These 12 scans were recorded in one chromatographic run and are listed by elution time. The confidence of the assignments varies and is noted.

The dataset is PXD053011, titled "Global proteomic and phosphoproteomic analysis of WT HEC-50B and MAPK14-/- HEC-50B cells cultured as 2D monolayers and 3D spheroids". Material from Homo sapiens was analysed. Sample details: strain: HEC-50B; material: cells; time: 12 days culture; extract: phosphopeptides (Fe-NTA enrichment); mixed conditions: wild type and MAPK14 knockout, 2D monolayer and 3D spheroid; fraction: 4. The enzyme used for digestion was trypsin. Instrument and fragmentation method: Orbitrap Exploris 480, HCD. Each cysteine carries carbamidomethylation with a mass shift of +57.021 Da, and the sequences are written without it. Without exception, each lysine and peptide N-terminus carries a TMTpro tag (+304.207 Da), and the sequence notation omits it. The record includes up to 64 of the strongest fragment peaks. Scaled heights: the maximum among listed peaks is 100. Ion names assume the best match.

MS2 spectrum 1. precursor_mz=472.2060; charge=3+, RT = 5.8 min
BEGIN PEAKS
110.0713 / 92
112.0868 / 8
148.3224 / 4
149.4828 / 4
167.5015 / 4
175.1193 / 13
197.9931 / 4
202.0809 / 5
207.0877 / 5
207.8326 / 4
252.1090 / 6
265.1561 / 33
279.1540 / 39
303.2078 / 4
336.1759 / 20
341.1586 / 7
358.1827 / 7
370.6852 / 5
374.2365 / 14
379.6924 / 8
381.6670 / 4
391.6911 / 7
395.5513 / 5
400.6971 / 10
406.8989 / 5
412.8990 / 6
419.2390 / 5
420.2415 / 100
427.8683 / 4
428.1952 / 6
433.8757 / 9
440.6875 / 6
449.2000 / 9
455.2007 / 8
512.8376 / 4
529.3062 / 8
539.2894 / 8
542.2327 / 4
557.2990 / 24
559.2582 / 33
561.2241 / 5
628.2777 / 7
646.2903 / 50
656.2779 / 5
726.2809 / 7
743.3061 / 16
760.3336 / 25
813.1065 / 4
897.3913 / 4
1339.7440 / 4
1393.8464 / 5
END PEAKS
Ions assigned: 110.0713 -> immonium H; 112.0868 -> immonium R-NH3; 175.1193 -> y1; 202.0809 -> int(NS); 252.1090 -> int(HN); 279.1540 -> b2^2; 336.1759 -> b3^2; 358.1827 -> y3-H3PO4; 370.6852 -> b4-H2O^2; 379.6924 -> b4^2; 420.2415 -> b1; 449.2000 -> y8-H3PO4^2; 529.3062 -> a2; 539.2894 -> b2-H2O; 557.2990 -> b2; 559.2582 -> y5-H3PO4; 646.2903 -> y6-H3PO4; 760.3336 -> y7-H3PO4; 897.3913 -> y8-H3PO4
Peptide candidates:
#1 DHNSSNNS(ph)R | 0.65
Neutral mass: 1413.596 Da

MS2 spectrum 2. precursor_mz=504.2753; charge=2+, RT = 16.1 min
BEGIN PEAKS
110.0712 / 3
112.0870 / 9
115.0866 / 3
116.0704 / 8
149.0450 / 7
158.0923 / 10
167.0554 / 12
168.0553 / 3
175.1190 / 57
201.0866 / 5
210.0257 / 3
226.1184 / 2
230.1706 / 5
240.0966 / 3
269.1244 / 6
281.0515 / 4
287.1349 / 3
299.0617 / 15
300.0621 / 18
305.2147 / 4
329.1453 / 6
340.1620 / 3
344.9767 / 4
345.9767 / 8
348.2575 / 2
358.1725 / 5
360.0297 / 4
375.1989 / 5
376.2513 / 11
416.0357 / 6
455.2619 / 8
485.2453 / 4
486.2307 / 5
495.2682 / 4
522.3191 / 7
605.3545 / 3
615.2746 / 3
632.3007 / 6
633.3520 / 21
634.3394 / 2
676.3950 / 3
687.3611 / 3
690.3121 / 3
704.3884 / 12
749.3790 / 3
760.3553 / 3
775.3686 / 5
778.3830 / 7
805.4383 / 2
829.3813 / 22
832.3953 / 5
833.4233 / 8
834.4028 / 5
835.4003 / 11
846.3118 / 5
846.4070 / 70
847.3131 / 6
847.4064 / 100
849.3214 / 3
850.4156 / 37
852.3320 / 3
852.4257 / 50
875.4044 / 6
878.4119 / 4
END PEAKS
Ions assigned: 112.0870 -> immonium R-NH3; 158.0923 -> y1-NH3; 175.1190 -> y1; 287.1349 -> y2-NH3; 305.2147 -> tag ion; 329.1453 -> int(AADA); 348.2575 -> a1; 358.1725 -> y3-NH3; 375.1989 -> y3; 376.2513 -> b1; 495.2682 -> precursor-H2O^2; 605.3545 -> a4; 615.2746 -> y6-NH3; 632.3007 -> y6; 633.3520 -> b4; 676.3950 -> a5; 704.3884 -> b5
Peptide candidates:
#1 AAADAER | 0.30
Neutral mass: 1006.536 Da

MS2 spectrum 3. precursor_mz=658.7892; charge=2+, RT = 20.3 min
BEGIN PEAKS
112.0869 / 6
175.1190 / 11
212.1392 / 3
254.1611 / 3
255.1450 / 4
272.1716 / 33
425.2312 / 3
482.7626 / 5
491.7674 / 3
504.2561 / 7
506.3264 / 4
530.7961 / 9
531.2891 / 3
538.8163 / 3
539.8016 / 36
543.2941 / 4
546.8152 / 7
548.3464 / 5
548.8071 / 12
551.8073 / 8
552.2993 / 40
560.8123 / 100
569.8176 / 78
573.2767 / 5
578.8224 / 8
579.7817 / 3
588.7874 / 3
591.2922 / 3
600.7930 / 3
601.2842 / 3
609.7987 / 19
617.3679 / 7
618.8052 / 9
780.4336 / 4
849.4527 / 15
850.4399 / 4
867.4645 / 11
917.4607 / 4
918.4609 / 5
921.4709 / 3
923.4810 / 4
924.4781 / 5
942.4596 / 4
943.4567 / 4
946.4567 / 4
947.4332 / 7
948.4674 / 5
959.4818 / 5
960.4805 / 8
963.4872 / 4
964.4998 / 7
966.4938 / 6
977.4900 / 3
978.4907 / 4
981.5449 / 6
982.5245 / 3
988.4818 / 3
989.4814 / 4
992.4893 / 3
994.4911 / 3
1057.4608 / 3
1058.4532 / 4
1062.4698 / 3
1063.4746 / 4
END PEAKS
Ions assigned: 112.0869 -> immonium R-NH3; 175.1190 -> y1; 254.1611 -> y2-H2O; 255.1450 -> y2-NH3; 272.1716 -> y2; 504.2561 -> y4-H3PO4; 591.2922 -> y5-H3PO4; 609.7987 -> precursor-H3PO4^2; 617.3679 -> b3-H3PO4; 780.4336 -> b4-H3PO4; 947.4332 -> b5-H3PO4
Peptide candidates:
#1 S(ph)RSYS(ph)PR | 0.40
#2 SRS(ph)YS(ph)PR | 0.30
Too few site-determining ions to place the modification firmly.
Neutral mass: 1315.564 Da

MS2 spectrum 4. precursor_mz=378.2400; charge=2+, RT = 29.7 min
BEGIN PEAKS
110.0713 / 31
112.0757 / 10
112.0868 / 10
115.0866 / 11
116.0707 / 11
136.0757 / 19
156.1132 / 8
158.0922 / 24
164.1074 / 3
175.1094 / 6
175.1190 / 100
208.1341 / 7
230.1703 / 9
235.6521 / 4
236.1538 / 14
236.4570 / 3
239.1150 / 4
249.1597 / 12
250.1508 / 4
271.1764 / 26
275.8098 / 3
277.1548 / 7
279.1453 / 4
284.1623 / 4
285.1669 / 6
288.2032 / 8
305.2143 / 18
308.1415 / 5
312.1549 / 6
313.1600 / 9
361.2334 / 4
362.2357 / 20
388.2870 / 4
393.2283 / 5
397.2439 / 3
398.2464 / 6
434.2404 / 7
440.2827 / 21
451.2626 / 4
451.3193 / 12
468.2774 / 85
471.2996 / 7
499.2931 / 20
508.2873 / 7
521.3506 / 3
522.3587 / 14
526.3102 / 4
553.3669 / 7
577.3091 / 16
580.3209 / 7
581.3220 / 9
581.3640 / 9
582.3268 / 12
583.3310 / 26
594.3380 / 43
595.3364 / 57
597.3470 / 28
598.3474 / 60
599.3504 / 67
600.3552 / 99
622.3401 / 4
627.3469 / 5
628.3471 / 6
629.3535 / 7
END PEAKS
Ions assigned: no ion series assigned
Peptide candidates: not identified
Neutral mass: 754.465 Da

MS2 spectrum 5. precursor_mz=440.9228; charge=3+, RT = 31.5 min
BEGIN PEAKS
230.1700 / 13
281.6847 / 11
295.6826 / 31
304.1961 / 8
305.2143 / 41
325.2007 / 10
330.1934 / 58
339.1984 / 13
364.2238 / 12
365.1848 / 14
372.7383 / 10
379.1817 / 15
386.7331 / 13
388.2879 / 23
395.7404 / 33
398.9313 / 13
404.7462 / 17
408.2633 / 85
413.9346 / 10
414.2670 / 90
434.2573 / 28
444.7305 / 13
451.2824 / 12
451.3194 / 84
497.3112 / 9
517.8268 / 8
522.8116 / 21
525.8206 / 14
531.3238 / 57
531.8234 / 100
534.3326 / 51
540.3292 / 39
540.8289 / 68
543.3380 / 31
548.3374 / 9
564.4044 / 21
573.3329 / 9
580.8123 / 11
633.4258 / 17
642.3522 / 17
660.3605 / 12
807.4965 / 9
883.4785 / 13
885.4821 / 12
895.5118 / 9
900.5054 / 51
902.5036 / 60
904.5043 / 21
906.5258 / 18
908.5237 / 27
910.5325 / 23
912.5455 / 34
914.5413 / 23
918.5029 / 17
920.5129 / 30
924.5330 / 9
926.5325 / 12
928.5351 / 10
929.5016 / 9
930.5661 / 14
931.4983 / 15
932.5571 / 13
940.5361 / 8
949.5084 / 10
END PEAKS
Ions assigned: 295.6826 -> b2^2; 305.2143 -> tag ion; 330.1934 -> b3-H2O^2; 339.1984 -> b3^2; 386.7331 -> b4-H2O^2; 395.7404 -> b4^2; 434.2573 -> b1; 573.3329 -> b2-NH3; 660.3605 -> b3-NH3
Peptide candidates:
#1 ERSLNELR | 0.40
Neutral mass: 1319.747 Da

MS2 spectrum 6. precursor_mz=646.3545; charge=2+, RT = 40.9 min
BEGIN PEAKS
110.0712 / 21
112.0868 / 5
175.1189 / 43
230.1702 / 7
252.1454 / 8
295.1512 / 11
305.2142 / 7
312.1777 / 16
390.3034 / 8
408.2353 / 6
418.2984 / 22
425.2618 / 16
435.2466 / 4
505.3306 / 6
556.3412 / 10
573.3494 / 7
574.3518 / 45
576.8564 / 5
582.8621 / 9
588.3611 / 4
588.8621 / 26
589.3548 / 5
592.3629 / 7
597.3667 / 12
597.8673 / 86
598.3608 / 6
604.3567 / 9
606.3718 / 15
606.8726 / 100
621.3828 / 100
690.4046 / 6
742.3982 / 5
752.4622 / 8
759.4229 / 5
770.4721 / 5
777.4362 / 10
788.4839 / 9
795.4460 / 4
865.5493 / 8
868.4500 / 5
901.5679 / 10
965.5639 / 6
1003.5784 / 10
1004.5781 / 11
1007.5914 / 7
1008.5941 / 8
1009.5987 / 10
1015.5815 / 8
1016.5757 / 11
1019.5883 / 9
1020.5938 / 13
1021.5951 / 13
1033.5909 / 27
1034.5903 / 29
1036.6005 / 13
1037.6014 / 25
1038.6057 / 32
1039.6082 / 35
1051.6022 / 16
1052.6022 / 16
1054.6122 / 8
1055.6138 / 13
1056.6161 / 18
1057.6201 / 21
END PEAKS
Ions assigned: no ion series assigned
Peptide candidates: unidentified
Neutral mass: 1290.694 Da

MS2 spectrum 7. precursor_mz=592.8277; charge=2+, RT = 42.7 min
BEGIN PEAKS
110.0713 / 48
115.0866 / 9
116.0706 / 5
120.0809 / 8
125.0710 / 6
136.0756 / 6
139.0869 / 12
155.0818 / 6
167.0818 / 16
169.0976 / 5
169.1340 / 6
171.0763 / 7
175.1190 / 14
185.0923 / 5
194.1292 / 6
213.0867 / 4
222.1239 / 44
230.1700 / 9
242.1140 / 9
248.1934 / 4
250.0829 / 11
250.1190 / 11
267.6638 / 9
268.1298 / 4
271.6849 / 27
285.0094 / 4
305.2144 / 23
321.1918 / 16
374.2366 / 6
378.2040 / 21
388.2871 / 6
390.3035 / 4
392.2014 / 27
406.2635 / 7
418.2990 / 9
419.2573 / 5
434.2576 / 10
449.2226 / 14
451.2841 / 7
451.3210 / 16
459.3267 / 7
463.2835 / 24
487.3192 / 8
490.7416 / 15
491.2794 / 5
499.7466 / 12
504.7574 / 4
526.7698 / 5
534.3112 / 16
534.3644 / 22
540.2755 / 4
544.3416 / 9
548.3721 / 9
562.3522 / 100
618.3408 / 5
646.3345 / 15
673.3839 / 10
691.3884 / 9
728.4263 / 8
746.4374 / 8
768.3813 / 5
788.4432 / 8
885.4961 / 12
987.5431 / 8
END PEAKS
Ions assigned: no ion series assigned
Peptide candidates: no confident match
Neutral mass: 1183.641 Da

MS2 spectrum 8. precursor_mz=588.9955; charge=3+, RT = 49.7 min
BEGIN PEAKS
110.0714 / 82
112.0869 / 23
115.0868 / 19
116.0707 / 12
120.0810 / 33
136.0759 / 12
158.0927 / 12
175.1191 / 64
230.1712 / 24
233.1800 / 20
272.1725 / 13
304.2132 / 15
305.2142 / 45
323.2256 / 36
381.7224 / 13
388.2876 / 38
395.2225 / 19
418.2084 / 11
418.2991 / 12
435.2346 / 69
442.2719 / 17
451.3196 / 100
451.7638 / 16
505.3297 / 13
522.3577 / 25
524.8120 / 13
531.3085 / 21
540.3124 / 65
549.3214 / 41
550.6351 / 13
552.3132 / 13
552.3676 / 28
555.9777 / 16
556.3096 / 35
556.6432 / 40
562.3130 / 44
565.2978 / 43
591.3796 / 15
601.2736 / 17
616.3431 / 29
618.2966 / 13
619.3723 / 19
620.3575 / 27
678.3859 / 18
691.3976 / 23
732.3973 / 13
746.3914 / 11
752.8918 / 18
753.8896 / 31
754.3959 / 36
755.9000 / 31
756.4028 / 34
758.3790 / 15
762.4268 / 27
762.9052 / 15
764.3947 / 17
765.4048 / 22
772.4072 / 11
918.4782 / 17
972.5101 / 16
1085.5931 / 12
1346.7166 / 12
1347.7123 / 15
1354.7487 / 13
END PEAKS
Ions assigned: no ion series assigned
Peptide candidates: unknown
Neutral mass: 1763.965 Da

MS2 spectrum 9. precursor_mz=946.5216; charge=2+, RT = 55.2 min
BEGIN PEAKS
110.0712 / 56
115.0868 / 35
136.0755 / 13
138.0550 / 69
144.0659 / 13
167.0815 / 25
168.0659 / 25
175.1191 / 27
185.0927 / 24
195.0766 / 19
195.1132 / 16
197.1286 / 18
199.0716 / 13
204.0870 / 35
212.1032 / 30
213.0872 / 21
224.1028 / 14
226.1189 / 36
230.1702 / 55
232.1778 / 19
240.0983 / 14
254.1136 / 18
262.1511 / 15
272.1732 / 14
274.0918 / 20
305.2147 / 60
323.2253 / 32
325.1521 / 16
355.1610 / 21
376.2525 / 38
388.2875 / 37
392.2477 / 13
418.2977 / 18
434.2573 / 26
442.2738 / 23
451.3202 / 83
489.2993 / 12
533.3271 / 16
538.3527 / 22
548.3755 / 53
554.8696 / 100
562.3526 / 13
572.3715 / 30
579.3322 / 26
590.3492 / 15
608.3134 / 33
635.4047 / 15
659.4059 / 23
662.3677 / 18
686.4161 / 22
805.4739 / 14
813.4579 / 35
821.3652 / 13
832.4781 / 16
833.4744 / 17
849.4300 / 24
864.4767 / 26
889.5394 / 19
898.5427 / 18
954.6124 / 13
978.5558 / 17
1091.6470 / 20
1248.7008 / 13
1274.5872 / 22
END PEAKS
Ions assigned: no ion series assigned
Peptide candidates: unidentified
Neutral mass: 1891.029 Da

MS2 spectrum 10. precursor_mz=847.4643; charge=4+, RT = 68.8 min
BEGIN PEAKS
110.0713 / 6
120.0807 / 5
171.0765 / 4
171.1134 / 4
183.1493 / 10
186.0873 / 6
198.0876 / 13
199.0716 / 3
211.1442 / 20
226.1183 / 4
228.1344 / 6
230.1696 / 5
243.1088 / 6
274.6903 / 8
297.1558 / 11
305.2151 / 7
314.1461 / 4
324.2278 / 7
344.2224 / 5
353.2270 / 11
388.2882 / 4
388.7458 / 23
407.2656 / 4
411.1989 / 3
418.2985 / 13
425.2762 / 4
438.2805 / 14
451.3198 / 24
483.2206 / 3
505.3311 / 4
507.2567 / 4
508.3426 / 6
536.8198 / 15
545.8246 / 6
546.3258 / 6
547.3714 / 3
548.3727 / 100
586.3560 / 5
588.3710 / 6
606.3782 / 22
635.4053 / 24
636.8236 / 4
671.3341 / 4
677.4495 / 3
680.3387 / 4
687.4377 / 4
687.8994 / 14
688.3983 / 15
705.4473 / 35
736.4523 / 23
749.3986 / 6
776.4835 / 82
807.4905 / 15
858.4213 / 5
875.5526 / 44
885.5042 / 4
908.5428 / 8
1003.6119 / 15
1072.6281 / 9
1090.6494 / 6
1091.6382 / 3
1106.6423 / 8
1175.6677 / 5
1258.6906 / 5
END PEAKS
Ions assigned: no ion series assigned
Peptide candidates: not identified
Neutral mass: 3385.828 Da

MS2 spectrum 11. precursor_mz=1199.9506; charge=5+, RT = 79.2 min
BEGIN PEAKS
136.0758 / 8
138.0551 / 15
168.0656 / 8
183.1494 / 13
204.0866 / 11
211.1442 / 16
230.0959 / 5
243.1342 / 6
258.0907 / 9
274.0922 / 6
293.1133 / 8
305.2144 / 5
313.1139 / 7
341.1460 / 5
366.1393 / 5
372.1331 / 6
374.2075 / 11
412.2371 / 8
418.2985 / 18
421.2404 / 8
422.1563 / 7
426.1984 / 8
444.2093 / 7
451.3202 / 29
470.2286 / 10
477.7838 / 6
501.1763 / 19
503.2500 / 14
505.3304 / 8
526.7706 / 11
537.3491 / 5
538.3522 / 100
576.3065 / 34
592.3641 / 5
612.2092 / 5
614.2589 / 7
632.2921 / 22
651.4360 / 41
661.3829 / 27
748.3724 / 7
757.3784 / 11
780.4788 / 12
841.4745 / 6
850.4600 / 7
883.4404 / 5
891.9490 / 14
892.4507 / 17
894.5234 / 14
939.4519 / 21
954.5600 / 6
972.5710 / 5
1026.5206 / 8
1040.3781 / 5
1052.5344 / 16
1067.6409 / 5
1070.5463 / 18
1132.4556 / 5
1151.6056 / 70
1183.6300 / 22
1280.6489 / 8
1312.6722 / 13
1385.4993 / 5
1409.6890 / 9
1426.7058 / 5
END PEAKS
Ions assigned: no ion series assigned
Peptide candidates: unassigned
Neutral mass: 5994.717 Da

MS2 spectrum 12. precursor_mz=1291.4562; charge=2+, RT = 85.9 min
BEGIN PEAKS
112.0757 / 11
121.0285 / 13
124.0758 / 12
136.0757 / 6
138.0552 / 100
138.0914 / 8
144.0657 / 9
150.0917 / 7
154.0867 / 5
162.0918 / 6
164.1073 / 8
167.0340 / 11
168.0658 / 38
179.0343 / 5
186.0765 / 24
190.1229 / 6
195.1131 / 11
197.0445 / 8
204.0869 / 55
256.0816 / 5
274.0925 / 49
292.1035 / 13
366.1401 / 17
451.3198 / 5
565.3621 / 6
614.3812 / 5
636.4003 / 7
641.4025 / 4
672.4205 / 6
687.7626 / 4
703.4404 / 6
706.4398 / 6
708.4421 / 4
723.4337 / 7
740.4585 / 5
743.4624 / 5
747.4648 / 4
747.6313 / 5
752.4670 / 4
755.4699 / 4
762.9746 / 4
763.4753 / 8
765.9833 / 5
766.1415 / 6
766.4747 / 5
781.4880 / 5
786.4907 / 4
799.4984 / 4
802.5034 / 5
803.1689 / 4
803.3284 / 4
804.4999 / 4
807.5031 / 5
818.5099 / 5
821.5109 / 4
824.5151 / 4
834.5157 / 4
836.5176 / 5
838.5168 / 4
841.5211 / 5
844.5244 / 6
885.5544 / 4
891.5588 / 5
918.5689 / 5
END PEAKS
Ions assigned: no ion series assigned
Peptide candidates: not identified
Neutral mass: 2580.898 Da